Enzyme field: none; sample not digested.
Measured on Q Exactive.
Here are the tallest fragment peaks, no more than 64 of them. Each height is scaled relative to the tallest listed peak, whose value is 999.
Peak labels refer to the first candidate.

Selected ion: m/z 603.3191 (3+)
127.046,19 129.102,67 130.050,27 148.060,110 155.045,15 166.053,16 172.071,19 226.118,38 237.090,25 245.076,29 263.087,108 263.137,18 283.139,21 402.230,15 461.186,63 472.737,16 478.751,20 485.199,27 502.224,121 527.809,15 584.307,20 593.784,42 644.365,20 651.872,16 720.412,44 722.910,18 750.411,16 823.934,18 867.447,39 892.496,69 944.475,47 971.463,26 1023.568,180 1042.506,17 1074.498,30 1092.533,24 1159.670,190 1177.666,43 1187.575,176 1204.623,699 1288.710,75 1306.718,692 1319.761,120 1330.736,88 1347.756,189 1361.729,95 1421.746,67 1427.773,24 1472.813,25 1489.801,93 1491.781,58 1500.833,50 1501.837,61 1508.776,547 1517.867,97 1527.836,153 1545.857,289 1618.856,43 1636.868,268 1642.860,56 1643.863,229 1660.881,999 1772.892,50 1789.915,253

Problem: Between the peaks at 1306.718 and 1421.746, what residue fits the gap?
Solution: The step is 115.028; aspartate (D) has residue mass 115.027 and matches it.

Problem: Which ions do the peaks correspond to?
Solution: 130.050 is y1-H2O; 148.060 is y1; 155.045 is b2-NH3; 172.071 is b2; 245.076 is y2-H2O; 263.087 is y2; 283.139 is b3-NH3; 461.186 is y4; 485.199 is b5-NH3; 502.224 is b5; 584.307 is y15+++; 722.910 is b13++; 867.447 is y15-NH3++; 1288.710 is y11-H2O; 1306.718 is y11; 1319.761 is a12; 1330.736 is b12-NH3; 1347.756 is b12; 1421.746 is y12; 1427.773 is b13-NH3; 1508.776 is y13; 1517.867 is a14; 1527.836 is b14-H2O; 1545.857 is b14; 1618.856 is y14-H2O; 1636.868 is y14; 1642.860 is b15-H2O; 1643.863 is b15-NH3; 1660.881 is b15

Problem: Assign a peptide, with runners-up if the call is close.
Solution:
1. GNKSDLRHLRAVPTDE	firm